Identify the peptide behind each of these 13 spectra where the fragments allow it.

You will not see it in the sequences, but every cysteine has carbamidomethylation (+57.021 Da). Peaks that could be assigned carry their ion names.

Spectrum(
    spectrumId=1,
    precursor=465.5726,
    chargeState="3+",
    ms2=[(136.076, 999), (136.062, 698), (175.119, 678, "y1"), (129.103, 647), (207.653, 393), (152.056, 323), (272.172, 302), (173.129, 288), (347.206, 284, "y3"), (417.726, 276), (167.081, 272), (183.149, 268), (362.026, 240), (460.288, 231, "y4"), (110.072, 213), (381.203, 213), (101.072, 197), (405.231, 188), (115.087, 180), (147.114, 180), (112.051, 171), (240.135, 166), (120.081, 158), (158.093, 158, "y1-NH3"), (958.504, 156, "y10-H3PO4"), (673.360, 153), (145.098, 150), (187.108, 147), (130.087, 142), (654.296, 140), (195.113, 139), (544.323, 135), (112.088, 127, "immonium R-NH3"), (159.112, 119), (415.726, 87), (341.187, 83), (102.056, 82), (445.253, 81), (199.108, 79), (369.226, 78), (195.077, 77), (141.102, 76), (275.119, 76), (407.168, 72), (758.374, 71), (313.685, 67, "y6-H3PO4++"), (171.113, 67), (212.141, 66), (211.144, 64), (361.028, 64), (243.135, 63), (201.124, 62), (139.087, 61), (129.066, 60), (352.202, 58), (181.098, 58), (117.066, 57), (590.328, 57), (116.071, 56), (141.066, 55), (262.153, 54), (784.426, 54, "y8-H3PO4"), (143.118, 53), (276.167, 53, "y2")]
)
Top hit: KPLSSSAS(ph)PLATR [90%]; else KPLSSS(ph)ASPLATR [5%]
The site of the modification is ambiguous.
Mass error: -0.5 ppm
Matched intensity: 16%

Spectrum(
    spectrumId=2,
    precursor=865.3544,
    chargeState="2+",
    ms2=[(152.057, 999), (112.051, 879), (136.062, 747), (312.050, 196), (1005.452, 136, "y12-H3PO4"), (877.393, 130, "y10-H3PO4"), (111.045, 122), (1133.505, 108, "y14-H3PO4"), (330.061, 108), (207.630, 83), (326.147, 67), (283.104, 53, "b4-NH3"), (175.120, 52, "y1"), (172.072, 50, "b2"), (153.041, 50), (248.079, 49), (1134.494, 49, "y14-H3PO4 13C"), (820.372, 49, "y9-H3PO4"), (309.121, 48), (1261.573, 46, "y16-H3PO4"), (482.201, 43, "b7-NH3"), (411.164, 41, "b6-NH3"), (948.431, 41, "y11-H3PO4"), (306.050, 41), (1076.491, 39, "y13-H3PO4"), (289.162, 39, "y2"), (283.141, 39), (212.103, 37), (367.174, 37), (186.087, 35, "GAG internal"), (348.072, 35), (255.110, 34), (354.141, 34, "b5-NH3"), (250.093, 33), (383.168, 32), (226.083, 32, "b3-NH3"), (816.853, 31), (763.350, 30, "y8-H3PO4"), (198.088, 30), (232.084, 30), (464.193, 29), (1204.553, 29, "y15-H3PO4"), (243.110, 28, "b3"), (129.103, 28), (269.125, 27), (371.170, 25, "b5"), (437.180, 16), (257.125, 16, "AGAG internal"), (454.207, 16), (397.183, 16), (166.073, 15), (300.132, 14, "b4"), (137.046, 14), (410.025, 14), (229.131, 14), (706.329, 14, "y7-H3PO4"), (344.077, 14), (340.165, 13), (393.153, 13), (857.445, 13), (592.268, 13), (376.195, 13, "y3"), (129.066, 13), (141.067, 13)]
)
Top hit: GNAGAGAGAGAGGGGGS(ph)FSNR [90%]; else GNAGAGAGAGAGGGGGSFS(ph)NR [10%]
The site of the modification is ambiguous.
Mass error: -1.3 ppm
Matched intensity: 22%

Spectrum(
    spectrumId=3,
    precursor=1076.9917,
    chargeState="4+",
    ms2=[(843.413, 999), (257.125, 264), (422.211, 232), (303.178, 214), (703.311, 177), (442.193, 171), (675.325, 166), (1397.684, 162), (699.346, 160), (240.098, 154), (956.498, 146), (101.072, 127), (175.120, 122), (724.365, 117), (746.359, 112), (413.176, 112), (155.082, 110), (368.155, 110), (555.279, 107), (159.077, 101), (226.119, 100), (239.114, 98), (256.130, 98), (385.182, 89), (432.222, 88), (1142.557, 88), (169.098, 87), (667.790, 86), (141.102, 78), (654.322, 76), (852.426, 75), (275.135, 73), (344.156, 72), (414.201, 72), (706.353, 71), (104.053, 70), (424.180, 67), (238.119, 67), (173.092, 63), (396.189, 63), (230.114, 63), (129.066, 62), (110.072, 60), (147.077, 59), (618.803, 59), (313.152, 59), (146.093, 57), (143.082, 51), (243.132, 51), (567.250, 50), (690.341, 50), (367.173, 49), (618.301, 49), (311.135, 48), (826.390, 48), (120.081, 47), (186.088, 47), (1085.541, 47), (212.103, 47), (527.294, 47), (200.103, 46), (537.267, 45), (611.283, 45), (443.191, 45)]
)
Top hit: unidentified

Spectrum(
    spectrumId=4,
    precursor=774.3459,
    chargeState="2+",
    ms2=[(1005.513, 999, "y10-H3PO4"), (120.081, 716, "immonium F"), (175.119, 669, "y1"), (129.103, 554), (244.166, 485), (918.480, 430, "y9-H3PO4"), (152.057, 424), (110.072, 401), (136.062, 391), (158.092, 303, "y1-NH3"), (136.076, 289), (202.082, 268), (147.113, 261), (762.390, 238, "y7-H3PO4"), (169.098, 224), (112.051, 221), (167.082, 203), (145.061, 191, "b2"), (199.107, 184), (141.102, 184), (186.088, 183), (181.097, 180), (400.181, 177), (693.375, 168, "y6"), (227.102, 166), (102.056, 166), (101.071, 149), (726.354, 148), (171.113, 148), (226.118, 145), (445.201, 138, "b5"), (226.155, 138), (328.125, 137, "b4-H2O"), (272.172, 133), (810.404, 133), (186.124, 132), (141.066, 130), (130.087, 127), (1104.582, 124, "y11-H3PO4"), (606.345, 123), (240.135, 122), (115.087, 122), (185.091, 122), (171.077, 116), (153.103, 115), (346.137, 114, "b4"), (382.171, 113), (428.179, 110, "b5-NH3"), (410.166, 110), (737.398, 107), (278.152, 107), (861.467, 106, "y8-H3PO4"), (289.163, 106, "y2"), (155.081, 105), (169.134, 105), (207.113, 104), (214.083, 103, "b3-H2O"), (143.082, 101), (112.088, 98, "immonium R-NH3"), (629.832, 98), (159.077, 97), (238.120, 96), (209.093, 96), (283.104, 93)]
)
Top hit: GSSNVSGVS(ph)SGFLNR [80%]; else GSSNVSGVSS(ph)GFLNR [20%]
The site of the modification is ambiguous.

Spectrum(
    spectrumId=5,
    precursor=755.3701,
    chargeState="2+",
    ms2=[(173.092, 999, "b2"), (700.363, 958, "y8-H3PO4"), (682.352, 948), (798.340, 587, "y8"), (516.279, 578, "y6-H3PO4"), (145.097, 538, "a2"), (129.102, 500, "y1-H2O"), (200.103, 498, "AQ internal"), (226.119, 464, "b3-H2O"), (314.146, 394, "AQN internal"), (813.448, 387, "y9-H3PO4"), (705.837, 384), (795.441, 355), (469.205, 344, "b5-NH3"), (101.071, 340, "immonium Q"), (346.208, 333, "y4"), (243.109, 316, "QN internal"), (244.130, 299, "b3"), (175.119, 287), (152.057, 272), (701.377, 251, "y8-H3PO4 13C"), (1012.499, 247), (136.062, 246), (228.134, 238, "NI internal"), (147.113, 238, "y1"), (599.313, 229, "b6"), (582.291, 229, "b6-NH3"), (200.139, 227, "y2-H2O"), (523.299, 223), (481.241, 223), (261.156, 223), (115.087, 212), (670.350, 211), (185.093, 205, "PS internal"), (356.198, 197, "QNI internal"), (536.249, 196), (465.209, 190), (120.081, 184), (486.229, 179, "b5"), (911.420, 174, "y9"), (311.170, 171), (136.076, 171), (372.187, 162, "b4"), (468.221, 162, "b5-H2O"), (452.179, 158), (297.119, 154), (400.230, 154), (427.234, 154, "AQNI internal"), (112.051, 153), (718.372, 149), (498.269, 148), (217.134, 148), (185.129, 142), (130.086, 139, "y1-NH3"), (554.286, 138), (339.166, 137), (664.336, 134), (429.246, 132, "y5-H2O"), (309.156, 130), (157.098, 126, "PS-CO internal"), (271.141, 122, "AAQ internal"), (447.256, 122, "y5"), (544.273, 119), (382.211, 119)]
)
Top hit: TAAQNIIPSS(ph)TGAAK [60%]; else TAAQNIIPSST(ph)GAAK [25%]; else TAAQNIIPS(ph)STGAAK [15%]
The site of the modification is ambiguous.

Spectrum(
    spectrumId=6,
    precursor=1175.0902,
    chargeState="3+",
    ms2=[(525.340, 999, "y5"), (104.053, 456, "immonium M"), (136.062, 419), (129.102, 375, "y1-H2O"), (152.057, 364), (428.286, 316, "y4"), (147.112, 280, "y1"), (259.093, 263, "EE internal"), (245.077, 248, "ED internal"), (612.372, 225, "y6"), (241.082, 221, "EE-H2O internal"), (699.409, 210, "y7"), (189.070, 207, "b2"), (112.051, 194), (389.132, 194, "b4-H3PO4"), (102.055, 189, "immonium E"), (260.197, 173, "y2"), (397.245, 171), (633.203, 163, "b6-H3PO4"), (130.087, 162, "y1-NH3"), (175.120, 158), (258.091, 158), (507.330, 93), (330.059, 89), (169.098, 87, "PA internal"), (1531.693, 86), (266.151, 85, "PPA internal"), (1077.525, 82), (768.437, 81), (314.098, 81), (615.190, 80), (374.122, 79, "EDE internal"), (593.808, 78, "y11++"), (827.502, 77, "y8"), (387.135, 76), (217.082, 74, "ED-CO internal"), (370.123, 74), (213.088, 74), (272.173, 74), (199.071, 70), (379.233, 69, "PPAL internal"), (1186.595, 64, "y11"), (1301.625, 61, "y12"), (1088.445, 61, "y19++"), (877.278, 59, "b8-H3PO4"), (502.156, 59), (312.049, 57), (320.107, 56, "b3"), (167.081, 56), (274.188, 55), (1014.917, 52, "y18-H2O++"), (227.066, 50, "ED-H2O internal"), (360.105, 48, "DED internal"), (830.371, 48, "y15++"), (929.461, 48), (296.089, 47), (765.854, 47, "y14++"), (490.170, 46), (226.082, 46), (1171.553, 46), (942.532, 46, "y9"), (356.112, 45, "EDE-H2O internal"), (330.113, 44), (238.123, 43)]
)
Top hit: MGMS(ph)EDEDEDEEEEEENDDDEDKSSPPALK [99%]
Mass error: -0.2 ppm
Matched intensity: 66%

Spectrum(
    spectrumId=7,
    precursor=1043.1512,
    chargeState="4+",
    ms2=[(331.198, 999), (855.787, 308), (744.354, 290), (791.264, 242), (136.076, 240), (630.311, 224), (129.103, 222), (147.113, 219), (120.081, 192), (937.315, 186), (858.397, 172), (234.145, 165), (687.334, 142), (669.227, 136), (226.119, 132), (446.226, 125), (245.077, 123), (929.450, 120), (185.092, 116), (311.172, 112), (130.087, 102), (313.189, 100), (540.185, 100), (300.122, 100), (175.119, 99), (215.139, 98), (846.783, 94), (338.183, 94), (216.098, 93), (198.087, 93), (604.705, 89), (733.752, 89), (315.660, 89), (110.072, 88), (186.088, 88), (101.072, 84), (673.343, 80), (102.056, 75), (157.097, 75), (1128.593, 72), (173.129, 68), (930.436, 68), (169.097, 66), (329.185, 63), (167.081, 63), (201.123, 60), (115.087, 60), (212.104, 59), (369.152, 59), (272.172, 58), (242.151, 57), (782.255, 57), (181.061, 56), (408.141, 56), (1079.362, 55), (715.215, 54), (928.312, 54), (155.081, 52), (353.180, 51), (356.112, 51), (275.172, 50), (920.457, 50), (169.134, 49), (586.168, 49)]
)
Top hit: unidentified

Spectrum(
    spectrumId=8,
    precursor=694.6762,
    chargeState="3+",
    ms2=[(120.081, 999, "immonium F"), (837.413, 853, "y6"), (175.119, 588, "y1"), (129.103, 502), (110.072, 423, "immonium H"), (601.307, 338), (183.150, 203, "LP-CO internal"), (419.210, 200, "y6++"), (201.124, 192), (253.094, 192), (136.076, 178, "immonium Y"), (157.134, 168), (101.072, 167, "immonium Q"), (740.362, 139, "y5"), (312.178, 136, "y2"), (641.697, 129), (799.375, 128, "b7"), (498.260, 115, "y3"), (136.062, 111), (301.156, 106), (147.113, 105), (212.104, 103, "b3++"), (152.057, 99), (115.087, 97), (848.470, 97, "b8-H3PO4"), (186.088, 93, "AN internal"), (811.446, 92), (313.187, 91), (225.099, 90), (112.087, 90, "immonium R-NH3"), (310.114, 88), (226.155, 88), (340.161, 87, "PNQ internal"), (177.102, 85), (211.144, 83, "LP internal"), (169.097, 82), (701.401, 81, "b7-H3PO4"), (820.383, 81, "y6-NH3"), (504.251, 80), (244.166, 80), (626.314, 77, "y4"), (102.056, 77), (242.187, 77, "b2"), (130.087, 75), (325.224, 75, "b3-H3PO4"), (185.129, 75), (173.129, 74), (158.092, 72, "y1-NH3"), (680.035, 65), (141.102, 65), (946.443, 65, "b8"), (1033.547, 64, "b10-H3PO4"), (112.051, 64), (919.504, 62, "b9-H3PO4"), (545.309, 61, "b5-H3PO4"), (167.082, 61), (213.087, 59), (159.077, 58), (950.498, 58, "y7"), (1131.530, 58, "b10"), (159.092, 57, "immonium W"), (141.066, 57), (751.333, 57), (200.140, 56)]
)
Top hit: KLT(ph)GYVGFANLPNQWHR isolated at M+1 [99%]
Matched intensity: 60%

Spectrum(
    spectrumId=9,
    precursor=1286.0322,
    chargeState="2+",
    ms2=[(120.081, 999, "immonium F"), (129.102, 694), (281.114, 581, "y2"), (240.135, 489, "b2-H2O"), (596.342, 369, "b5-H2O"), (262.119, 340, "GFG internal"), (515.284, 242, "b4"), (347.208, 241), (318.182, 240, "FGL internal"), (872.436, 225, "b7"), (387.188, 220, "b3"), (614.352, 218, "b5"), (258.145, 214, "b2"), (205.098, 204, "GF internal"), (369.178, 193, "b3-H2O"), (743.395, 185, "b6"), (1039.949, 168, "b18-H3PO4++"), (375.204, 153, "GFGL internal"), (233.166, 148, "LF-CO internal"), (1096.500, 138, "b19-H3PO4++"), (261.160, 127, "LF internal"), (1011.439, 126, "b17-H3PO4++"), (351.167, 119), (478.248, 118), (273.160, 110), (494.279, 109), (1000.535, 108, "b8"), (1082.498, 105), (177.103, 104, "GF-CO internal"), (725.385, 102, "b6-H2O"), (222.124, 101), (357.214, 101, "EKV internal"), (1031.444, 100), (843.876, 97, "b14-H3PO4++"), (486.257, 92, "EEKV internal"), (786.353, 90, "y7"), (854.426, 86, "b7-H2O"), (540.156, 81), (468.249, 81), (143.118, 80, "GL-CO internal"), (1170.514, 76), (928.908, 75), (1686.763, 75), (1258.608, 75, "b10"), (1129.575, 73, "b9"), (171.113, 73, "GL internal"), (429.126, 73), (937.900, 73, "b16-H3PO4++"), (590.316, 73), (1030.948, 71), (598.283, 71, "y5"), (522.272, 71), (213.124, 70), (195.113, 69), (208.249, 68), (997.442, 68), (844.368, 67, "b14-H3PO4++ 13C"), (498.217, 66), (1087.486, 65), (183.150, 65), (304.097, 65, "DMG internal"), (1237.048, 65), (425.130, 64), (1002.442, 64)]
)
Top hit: KEEKVEEKEES(ph)DEDMGFGLFD isolated at M+1 [99%]
Matched intensity: 70%

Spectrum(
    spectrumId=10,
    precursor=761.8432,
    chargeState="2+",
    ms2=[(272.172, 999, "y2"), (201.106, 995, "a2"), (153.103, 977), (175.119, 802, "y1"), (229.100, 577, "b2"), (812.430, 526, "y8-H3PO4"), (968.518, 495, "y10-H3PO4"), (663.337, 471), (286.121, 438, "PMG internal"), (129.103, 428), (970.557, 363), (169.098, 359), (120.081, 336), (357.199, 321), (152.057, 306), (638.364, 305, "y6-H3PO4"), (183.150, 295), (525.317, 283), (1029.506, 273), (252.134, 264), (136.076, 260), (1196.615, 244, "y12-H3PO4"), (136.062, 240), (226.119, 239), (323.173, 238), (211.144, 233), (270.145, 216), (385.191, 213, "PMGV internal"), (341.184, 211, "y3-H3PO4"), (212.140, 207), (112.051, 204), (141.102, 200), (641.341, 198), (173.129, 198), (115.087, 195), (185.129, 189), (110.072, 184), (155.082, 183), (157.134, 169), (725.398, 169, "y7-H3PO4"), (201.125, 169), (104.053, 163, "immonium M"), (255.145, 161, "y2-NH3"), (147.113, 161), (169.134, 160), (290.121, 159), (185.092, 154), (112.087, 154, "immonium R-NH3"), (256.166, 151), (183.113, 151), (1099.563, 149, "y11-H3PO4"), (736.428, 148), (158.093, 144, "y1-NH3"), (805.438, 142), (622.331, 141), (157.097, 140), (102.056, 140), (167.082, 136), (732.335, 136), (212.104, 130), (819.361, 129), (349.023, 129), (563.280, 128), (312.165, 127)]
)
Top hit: PMPMGVSSPSLS(ph)PR [85%]; else PMPMGVSSPS(ph)LSPR [5%]; else PMPMGVSS(ph)PSLSPR [5%]
The site of the modification is ambiguous.
Mass error: -0.2 ppm
Matched intensity: 39%

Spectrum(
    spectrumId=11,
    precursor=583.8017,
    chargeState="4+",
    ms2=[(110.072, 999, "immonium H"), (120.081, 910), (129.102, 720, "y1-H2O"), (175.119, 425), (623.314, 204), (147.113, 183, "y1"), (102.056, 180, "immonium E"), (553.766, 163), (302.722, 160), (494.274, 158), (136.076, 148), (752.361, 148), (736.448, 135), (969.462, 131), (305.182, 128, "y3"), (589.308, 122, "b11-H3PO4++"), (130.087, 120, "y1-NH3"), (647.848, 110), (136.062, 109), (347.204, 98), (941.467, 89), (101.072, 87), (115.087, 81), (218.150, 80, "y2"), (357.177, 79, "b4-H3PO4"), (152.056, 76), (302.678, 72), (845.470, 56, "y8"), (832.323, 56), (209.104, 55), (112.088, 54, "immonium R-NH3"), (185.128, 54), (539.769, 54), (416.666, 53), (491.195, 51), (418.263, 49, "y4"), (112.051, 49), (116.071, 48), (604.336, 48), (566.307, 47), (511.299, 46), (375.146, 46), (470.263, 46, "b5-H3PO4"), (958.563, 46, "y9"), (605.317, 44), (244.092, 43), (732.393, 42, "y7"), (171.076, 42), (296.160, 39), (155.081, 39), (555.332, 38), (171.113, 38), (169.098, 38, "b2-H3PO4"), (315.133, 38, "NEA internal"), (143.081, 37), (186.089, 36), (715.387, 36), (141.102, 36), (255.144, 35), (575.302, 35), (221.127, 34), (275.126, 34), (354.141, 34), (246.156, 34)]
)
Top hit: VS(ph)STLDRDAIHVLINEAISAK [55%]; else VSS(ph)TLDRDAIHVLINEAISAK [25%]; else VSST(ph)LDRDAIHVLINEAISAK [15%]
The site of the modification is ambiguous.

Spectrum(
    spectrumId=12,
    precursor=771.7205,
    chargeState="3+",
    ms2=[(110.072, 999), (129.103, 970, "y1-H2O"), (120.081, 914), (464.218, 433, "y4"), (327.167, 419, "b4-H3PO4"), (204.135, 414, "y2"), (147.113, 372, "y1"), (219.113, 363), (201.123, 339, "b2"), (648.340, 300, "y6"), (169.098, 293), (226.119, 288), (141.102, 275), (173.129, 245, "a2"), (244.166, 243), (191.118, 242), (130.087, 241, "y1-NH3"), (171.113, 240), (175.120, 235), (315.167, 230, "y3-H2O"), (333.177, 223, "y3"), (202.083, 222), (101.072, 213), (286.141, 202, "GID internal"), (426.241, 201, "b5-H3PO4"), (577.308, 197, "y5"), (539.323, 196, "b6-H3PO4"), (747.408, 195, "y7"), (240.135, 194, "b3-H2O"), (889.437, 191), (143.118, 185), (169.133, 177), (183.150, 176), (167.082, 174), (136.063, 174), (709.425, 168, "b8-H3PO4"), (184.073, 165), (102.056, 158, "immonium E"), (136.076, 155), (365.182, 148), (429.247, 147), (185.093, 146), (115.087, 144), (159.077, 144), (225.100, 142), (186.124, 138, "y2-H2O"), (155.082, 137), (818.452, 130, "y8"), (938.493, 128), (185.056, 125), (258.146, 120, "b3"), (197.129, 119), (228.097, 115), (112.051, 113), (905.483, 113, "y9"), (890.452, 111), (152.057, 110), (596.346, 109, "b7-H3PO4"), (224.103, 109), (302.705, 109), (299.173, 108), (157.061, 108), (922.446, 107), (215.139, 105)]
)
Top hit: VTGS(ph)VIGIDLGTTNSAVAIMEGK [80%]; else VTGSVIGIDLGTT(ph)NSAVAIMEGK [5%]; else VTGSVIGIDLGT(ph)TNSAVAIMEGK [5%]
The site of the modification is ambiguous.

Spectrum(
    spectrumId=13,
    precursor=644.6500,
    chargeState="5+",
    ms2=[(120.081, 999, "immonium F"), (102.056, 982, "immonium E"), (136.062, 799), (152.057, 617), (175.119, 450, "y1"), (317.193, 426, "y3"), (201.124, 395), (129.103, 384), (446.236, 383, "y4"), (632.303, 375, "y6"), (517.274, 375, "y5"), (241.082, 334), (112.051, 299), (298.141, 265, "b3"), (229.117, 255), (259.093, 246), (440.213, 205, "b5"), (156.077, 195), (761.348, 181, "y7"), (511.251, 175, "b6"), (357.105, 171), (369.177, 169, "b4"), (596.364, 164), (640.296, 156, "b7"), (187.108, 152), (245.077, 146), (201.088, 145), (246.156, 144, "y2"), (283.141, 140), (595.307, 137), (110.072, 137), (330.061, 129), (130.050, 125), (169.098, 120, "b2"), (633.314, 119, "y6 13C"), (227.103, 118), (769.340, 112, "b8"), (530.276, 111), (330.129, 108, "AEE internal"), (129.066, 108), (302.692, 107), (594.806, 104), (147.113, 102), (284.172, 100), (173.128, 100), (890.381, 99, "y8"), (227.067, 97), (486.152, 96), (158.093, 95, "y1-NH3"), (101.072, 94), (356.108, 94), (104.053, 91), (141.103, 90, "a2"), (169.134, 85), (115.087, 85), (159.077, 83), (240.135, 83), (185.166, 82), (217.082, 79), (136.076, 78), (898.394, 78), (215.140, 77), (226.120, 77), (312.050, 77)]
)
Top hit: APEAAAEEEEEDVDLFGS(ph)DDEEEDAEAAR isolated at M+1 [99%]
Matched intensity: 46%

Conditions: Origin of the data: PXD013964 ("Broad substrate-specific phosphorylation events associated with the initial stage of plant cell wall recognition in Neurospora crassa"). Sample origin: Neurospora crassa. For these measurements the instrument was Q Exactive.